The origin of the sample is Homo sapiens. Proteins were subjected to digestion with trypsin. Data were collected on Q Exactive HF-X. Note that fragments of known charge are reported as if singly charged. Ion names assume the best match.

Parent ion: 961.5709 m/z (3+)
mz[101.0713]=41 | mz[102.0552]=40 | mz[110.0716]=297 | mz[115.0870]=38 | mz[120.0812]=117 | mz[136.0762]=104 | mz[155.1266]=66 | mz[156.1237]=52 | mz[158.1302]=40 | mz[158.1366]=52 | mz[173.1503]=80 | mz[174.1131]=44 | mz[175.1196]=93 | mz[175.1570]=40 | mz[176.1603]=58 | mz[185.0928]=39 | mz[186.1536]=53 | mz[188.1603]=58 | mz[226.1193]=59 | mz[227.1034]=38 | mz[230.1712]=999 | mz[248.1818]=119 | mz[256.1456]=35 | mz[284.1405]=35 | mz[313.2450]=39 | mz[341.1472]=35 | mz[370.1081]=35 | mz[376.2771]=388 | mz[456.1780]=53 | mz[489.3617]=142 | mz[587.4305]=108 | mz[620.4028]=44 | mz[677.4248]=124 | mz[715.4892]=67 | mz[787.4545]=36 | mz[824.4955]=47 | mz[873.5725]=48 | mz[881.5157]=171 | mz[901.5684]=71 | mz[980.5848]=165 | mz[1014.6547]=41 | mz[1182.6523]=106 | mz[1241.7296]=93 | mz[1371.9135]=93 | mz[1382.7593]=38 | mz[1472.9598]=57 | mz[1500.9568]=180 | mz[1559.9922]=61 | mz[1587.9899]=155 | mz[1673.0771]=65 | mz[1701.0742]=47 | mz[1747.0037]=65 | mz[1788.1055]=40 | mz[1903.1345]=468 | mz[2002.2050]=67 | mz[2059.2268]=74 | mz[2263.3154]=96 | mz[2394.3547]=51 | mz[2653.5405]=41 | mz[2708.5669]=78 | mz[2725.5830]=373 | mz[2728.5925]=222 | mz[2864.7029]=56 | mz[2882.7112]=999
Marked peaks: y(1) +K[TMT6plex] at 376.2771; y(2) +L at 489.3617; y(3) +M at 620.4028; y(4) +G at 677.4248; y(5) +F at 824.4955; y(6) +G at 881.5157; y(7) +V at 980.5848; y(9) +SD at 1182.6523; y(11) +SI at 1382.7593; b(1) +[TMT6plex]-K[TMT6plex] at 587.4305; b(2) +Q at 715.4892; b(3) +W at 901.5684; b(4) +L at 1014.6547; b(5) +K[TMT6plex] at 1371.9135; b(6) +E at 1500.9568; b(7) +S at 1587.9899; b(8) +I at 1701.0742; b(9) +S at 1788.1055; b(10) +D at 1903.1345; b(11) +V at 2002.2050; b(12) +G at 2059.2268; b(14) +FG at 2263.3154; b(15) +M at 2394.3547; a(3) at 873.5725; a(6) at 1472.9598; a(7) at 1559.9922; a(8) at 1673.0771; parent at 2882.7112; imm. Q at 101.0713; imm. E at 102.0552; imm. F at 120.0812; whole tag at 230.1712
Best match: [TMT6plex]-K[TMT6plex]QWLK[TMT6plex]ESISDVGFGMLK[TMT6plex]
Est. probability: 99%
Other candidates: nothing close
Mods: a TMT 6/10/11-plex tag on the N-terminus, a TMT 6/10/11-plex tag on K1, a TMT 6/10/11-plex tag on K5 and a TMT 6/10/11-plex tag on K17 | Elemental formula: C122[13C]16H224N26[15N]4O33S | Precursor mass error: -0.1 ppm | Matched intensity: 67% | Bonds covered: 16 of 16 | Protein match: Alkyldihydroxyacetonephosphate synthase, peroxisomal (AGPS, O00116) | Protein positions: 624-640 | Organism: Homo sapiens | Neutral mass: 2881.691 Da | Order taken from the database: none